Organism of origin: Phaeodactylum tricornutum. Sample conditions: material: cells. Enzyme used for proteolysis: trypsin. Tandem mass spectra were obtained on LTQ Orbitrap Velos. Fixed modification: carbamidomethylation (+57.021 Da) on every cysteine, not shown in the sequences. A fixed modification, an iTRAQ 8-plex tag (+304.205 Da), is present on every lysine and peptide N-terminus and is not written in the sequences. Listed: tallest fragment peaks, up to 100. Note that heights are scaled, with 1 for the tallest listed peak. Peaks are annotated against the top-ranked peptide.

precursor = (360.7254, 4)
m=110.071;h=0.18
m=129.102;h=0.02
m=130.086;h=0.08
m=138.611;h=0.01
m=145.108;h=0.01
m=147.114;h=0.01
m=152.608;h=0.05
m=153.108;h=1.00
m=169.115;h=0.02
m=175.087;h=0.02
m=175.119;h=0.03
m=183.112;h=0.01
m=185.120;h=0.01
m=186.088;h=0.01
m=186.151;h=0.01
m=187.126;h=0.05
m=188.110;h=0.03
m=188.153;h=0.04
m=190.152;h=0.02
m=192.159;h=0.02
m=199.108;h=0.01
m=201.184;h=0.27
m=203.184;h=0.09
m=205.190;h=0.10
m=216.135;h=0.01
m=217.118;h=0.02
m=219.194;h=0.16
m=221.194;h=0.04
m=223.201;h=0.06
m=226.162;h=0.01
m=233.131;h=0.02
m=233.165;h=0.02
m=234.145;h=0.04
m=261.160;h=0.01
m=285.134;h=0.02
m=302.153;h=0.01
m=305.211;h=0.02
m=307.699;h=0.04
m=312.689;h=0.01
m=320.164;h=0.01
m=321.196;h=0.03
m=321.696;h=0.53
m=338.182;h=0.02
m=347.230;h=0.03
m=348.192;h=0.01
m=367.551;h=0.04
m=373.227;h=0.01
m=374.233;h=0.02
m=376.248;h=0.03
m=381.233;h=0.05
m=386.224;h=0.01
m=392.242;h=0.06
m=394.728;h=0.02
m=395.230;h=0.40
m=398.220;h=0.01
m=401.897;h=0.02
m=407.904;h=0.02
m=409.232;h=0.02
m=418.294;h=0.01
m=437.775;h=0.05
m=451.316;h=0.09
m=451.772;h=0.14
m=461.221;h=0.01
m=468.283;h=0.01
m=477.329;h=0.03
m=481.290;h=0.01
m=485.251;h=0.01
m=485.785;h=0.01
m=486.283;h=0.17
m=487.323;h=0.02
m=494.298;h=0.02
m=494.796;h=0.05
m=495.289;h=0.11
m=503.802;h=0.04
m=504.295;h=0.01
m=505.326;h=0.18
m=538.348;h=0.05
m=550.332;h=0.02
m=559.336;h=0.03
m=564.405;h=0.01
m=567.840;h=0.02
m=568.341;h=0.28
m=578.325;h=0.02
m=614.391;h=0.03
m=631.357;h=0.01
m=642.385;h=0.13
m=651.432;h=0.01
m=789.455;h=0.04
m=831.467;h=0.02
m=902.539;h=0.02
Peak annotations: y(1)+ +K (451.316), y(1)++ (226.162), y(2)+ +S (538.348), y(3)+ +L (651.432), y(5)++ +HF (468.283), b(1)+ +S (392.242), b(2)+ +L (505.326), b(3)+ +H (642.385), b(3)++ (321.696), b(4)+ +F (789.455), b(4)++ (395.230), b(5)+ +L (902.539), b(5)++ (451.772), b(6)++ +S (495.289), b(3)-H2O++ (312.689), b(4)-H2O++ (386.224), b(6)-H2O++ (486.283), a(2)+ (477.329), a(3)+ (614.391), int FLS (348.192), int LHF (398.220), int HFLS (485.251), immonium H (110.071), whole tag (305.211)
Candidate peptides:
- SLHFLSK (0.95)
Mods: only the fixed ones
Chemical formula: C53[13C]14H110N16[15N]2O16
Error: -2.3 ppm
Intensity explained: 40%
Bonds covered: 6 of 6
Neutral mass: 1438.872 Da
Stretches of unproven order: none